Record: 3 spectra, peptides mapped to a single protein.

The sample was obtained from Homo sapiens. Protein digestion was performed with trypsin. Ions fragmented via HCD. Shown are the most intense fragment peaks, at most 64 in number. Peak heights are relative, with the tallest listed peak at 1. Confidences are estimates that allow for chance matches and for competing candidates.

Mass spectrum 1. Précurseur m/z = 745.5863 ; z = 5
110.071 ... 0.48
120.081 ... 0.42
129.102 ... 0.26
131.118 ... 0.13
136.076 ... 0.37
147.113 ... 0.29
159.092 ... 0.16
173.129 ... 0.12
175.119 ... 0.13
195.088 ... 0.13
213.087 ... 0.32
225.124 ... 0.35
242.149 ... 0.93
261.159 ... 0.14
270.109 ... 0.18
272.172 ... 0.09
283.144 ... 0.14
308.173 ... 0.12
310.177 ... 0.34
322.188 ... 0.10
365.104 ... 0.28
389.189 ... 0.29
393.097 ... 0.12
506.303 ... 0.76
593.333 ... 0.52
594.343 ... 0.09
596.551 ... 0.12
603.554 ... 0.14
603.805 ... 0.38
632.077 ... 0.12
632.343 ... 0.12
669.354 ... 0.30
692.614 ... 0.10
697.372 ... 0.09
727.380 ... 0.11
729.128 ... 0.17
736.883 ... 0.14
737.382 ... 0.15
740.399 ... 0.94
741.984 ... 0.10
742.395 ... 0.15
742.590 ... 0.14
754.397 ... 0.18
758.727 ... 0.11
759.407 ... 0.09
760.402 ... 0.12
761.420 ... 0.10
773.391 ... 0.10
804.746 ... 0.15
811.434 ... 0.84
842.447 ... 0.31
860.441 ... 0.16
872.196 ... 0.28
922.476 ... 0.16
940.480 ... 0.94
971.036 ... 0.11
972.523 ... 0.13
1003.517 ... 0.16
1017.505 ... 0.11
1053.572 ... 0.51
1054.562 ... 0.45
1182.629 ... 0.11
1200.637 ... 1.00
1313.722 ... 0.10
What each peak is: imm(H) at 110.071; imm(F) at 120.081; y1-H2O at 129.102; imm(Y) at 136.076; y1 at 147.113; imm(W) at 159.092; internal GH at 195.088; internal PD at 213.087; b2-NH3 at 225.124; b2 at 242.149; internal IF at 261.159; internal PDG at 270.109; internal GHI at 308.173; y2 at 310.177; b3 at 389.189; y4 at 506.303; y5 at 593.333; y6 at 740.399; parent-H2O^5 at 741.984; y13++ at 754.397; b20+++ at 758.727; y7 at 811.434; b7 at 842.447; y15++ at 860.441; y8-H2O at 922.476; y8 at 940.480; y9 at 1053.572; y10-H2O at 1182.629; y10 at 1200.637; y11 at 1313.722
Candidate: LQM[Oxidation]PLKDDHTSRPLWVAPDGHIFLEAFSPVYK (99%)

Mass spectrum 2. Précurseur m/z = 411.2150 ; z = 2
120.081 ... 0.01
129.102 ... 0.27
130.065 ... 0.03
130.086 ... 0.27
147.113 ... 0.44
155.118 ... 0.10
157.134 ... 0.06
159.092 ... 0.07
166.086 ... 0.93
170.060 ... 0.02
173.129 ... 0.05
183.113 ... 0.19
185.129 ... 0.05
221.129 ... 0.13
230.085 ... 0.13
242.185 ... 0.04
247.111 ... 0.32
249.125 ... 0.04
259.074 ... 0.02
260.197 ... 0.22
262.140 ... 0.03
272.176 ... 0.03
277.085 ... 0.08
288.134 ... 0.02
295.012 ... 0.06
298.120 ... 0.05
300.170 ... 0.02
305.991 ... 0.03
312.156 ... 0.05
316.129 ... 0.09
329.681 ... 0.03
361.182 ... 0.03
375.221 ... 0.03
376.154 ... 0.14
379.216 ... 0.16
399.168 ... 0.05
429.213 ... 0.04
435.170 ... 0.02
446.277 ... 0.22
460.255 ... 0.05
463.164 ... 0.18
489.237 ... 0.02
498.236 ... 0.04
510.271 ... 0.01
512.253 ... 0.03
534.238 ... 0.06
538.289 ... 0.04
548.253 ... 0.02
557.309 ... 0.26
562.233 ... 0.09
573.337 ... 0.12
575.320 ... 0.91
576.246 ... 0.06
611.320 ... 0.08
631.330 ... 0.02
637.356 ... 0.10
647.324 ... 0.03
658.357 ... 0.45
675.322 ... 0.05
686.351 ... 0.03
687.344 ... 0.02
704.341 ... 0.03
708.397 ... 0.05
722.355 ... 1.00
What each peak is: y1-H2O at 129.102; y1-NH3 at 130.086; y1 at 147.113; imm(W) at 159.092; b2-CH4SO at 183.113; y2-H2O at 242.185; b2 at 247.111; internal M[Oxidation]E-H2O at 259.074; y2 at 260.197; internal WL-CO at 272.176; internal M[Oxidation]E at 277.085; internal EW-CO at 288.134; internal EW-H2O at 298.120; internal WL at 300.170; b3-CH4SO at 312.156; internal EW at 316.129; b3 at 376.154; parent-CH4SO++ at 379.216; internal EWL at 429.213; y3 at 446.277; internal M[Oxidation]EW at 463.164; b4-CH4SO at 498.236; a4 at 534.238; y4-H2O at 557.309; b4 at 562.233; y4 at 575.320; internal M[Oxidation]EWL at 576.246; b5-CH4SO at 611.320; a5 at 647.324; y5-CH4SO at 658.357; b5 at 675.322; y5-H2O at 704.341; y5 at 722.355
Candidate: VM[Oxidation]EWLK (99%)

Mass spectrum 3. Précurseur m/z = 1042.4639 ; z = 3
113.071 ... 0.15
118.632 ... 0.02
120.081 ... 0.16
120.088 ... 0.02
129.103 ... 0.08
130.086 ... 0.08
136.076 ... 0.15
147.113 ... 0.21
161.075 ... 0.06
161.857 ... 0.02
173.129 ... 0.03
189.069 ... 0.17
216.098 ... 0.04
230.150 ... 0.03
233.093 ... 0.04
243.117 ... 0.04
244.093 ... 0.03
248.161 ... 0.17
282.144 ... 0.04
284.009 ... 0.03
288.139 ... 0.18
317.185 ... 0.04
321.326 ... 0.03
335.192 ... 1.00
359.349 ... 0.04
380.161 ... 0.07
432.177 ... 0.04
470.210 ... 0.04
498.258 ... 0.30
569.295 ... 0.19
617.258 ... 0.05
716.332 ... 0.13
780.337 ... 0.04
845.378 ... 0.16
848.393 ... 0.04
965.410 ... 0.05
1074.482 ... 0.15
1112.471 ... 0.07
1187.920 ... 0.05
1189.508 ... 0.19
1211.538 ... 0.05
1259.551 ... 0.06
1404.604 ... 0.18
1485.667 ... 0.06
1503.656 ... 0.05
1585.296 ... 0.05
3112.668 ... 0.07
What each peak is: imm(F) at 120.081; y1-H2O at 129.103; y1-NH3 at 130.086; imm(Y) at 136.076; y1 at 147.113; a2 at 161.075; b2 at 189.069; internal SQ at 216.098; y2-H2O at 230.150; internal QD at 244.093; y2 at 248.161; b3 at 288.139; y3-H2O at 317.185; y3 at 335.192; internal SQDT at 432.177; b5-H2O at 470.210; y4 at 498.258; y5 at 569.295; b6 at 617.258; y6 at 716.332; b7 at 780.337; y7 at 845.378; b9 at 965.410; y9 at 1074.482; b10 at 1112.471; y10 at 1189.508; b11 at 1259.551; y12 at 1404.604; y13-H2O at 1485.667; y13 at 1503.656
Candidate: GMVAEEYNAFFYSLVSQDTQEM[Oxidation]AYSTK (99%)

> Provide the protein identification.
General transcription and DNA repair factor IIH helicase/translocase subunit XPB (ERCC3, P19447).

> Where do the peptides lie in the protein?
LQMPLKDDHTSRPLWVAPDGHIFLEAFSPVYK (63-94), VMEWLK (426-431), GMVAEEYNAFFYSLVSQDTQEMAYSTK (649-675).

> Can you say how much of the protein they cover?
Coverage: 65 of 782 residues, 8%.